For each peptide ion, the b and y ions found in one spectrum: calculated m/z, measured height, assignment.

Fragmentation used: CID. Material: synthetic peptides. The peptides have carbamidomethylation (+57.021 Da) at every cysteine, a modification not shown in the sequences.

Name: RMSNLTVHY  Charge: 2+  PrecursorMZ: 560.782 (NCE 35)
182.0812 6 y1
245.1156 1 b4++
260.1317 1 y4++
288.1489 1 b2
319.1401 33 y2
352.1814 2 b6++
375.1809 1 b3
401.7156 2 b7++
418.2085 6 y3
470.2451 100 b8++
482.7315 5 y8++
489.2238 3 b4
519.2562 4 y4
602.3079 7 b5
632.3402 2 y5
703.3556 10 b6
746.3832 1 y6
802.4240 86 b7
833.4152 1 y7
939.4829 7 b8
964.4557 1 y8

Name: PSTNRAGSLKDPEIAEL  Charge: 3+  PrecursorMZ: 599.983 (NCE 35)
185.0921 1 b2
261.1445 2 y2
278.6455 1 b5++
286.1397 1 b3
314.1641 1 b6++
332.1816 2 y3
400.1827 1 b4
442.7329 1 b9++
445.2657 1 y4
457.7451 1 y8++
506.7803 3 b10++
514.2871 1 y9++
556.2838 100 b5
564.2938 5 b11++
586.3139 1 y11++
621.8325 1 y12++
627.3209 1 b6
671.3610 2 y6
677.3415 7 b13++
684.3423 1 b7
699.8830 1 y13++
733.8835 30 b14++
756.9045 1 y14++
769.4021 56 b15++
771.3744 1 b8
786.3880 2 y7
807.4283 5 y15++
833.9234 71 b16++
850.9443 4 y16++
884.4584 2 b9
914.4829 1 y8
1012.5534 1 b10
1027.5670 1 y9
1114.5990 1 y10
1127.5803 1 b11
1171.6205 1 y11
1242.6576 1 y12
1353.6757 1 b13

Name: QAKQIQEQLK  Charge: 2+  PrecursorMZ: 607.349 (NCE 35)
200.1030 2 b2
260.1969 9 y2
285.1739 1 b5++
323.1819 1 y5++
328.1979 4 b3
349.2032 1 b6++
379.7240 1 y6++
388.2554 15 y3
413.7245 2 b7++
443.7533 4 y7++
456.2565 5 b4
477.7538 4 b8++
507.8008 100 y8++
517.2980 32 y4
534.2958 22 b9++
543.3193 14 y9++
569.3406 6 b5
645.3566 44 y5
697.3992 4 b6
758.4407 59 y6
826.4418 6 b7
886.4993 56 y7
954.5003 5 b8
1014.5942 30 y8
1067.5844 10 b9
1085.6313 6 y9